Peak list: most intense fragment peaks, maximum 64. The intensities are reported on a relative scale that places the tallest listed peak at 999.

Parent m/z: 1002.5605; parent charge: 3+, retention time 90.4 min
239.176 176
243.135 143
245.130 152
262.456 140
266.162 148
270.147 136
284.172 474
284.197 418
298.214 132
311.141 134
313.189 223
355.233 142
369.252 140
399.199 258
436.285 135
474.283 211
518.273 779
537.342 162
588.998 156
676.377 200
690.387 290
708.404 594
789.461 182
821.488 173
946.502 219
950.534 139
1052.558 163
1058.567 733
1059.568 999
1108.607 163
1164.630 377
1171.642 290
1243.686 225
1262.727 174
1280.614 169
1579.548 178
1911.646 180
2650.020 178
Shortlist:
- VALLASLQDGAFQNALMISQLLPVLN(+0.98)HK, 0.90
Formula: C136H225N35O39S | Monoisotopic mass: 3004.6420 Da | Cleavages seen: 6 of 27 | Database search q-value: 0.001 | Organism: Homo sapiens | Neutral mass: 3004.660 Da | Stretches of unproven order: V1-L3, L4-N14, A15-L21, P23-L25, H27-K28
Annotated peaks:
239.176 176 ?
243.135 143 ?
245.130 152 ?
262.456 140 ?
266.162 148 y(2)-H2O
270.147 136 ?
284.172 474 y(2)
284.197 418 b(3)
298.214 132 int. ALL
311.141 134 ?
313.189 223 ?
355.233 142 int. QLL
369.252 140 int. ALLA
399.199 258 y(3)
436.285 135 ?
474.283 211 ?
518.273 779 ?
537.342 162 b(6)-H2O
588.998 156 ?
676.377 200 ?
690.387 290 ?
708.404 594 y(6)
789.461 182 y(14)++
821.488 173 y(7)
946.502 219 ?
950.534 139 b(10)-H2O
1052.558 163 ?
1058.567 733 ?
1059.568 999 ?
1108.607 163 ?
1164.630 377 ?
1171.642 290 ?
1243.686 225 ?
1262.727 174 ?
1280.614 169 ?
1579.548 178 ?
1911.646 180 ?
2650.020 178 ?

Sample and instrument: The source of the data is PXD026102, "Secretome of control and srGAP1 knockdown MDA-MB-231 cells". Sample organism: Homo sapiens. The sample: strain: MDA-MB-231; material: conditioned medium (secretome); health: breast cancer; time: 48 h conditioning. Peptides were produced with trypsin as the protease. MS used: Q Exactive HF.